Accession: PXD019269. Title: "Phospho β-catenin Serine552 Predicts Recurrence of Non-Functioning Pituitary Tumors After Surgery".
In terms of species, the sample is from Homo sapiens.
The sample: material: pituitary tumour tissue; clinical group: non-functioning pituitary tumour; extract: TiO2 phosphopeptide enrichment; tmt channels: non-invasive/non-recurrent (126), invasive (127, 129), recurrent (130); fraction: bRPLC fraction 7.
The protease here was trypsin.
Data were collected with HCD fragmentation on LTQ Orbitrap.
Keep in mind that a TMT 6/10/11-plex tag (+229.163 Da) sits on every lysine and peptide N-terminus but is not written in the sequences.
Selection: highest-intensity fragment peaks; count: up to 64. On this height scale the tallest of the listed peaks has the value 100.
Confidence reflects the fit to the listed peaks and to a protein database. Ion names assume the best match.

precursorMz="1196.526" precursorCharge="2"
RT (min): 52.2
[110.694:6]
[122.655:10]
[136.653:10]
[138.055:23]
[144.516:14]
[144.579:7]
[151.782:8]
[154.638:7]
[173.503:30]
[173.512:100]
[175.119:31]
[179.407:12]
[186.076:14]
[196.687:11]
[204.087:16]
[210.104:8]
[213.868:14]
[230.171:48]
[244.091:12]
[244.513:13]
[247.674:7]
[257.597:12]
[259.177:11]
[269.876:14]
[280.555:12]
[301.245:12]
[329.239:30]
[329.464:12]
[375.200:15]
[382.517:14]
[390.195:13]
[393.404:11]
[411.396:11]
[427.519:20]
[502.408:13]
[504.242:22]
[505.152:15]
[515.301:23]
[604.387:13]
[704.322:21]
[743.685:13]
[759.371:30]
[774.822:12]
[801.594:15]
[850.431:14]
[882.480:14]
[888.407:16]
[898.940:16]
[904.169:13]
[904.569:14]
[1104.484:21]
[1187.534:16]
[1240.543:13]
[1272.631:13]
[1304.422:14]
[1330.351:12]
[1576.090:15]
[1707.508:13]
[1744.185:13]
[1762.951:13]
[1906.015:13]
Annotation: 175.119: y1+, 230.171: intact tag, 301.245: a1+, 329.239: b1+, 375.200: y3+, 504.242: y4+, 515.301: b3+, 704.322: y6+, 759.371: b5+, 888.407: b6+, 1104.484: y10+, 1187.534: p-H2O++
Proposed sequence: VGEEDEEAAEAEAEAEEAER
Estimated confidence: good, 90%
Modifications: only the fixed ones
Matched intensity: 28%
Cleavages seen: 9 of 19
Species: Homo sapiens
Order taken from the database: G2-E3, E4-D5, E7-E10, A11-E14, A15-E16, A18-E19